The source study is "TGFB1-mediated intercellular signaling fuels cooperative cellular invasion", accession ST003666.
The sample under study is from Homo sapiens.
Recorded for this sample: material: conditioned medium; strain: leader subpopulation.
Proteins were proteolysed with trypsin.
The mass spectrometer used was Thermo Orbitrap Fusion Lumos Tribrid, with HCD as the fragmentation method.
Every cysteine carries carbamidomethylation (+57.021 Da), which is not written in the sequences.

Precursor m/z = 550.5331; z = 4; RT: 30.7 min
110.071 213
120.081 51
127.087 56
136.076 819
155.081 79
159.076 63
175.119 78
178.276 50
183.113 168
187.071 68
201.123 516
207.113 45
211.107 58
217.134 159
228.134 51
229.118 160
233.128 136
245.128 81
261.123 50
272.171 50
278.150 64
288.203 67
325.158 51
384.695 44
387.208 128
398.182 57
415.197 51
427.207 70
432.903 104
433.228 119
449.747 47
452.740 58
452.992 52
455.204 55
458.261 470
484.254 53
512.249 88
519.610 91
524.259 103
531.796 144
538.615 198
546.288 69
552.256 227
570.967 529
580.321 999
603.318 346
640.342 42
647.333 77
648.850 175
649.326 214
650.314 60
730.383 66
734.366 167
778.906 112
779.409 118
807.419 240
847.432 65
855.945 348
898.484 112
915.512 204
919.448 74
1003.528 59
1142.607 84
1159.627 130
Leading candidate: EVYPPGPYHPFPNYIRPR (prob. 99%)
Mods: none
Mass error: -1.3 ppm
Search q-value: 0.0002
Organism: Homo sapiens
Neutral mass: 2198.103 Da
Peptide ends: one end was not made by the enzyme
Identified fragments:
y9²⁺: 580.321
imm(Y): 136.076
y14³⁺: 570.967
a2: 201.123
y7²⁺: 458.261
y14²⁺: 855.945
y15³⁺: 603.318
y13²⁺: 807.419
internal PGPYH: 552.256
imm(H): 110.071
y7: 915.512
y13³⁺: 538.615
y10²⁺: 648.850
b2: 229.118
internal PF-CO: 217.134
y8²⁺: 531.796
internal YP-CO: 233.128
y9: 1159.627
y12²⁺ 13C: 779.409
y12²⁺: 778.906
y7-NH3: 898.484
y10³⁺: 432.903
y12³⁺: 519.610
internal PPGPY: 512.249
y9-NH3: 1142.607
internal PF: 245.128
internal PG: 155.081
y1: 175.119
y11²⁺: 730.383
y14-NH3²⁺: 847.432
b2-H2O: 211.107
y15⁴⁺: 452.740
internal PYH: 398.182
internal PG-CO: 127.087
internal GPYH: 455.204
y15⁴⁺ 13C: 452.992
imm(F): 120.081
internal YPPG: 415.197
internal YP: 261.123
y2: 272.171
y7-NH3²⁺: 449.747
y10-NH3²⁺: 640.342